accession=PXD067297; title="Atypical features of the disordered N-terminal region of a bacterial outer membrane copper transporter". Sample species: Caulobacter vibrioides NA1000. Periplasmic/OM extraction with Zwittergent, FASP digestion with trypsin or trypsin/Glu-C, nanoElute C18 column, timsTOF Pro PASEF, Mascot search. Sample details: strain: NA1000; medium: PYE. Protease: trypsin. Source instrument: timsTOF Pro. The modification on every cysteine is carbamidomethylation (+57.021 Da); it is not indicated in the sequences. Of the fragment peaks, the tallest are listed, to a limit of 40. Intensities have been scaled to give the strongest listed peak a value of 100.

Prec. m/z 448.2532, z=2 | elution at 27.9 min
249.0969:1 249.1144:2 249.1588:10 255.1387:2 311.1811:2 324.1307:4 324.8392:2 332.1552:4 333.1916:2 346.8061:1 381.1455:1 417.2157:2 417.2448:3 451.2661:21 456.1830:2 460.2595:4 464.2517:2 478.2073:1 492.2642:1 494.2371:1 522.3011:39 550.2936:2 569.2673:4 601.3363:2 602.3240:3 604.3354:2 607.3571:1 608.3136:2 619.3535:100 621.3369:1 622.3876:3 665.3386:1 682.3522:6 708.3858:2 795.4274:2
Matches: {"YIPAYIR": "95%"}
PTMs: none
Monoisotopic mass: 894.4963 Da
Error: -5.0 ppm
Matched intensity: 73%
Bonds covered: 4 of 6
From protein: SapC surface layer protein (CCNA_00215, A0A0H3C4Q7)
Observed mass: 894.492 Da
Cleavage: one end was not made by the enzyme
Order taken from the database: Y1-I2, I6-R7
What each peak is: 249.16 a(2), 451.27 y(3), 522.30 y(4), 602.32 y(5)-NH3, 608.31 b(5), 619.35 y(5)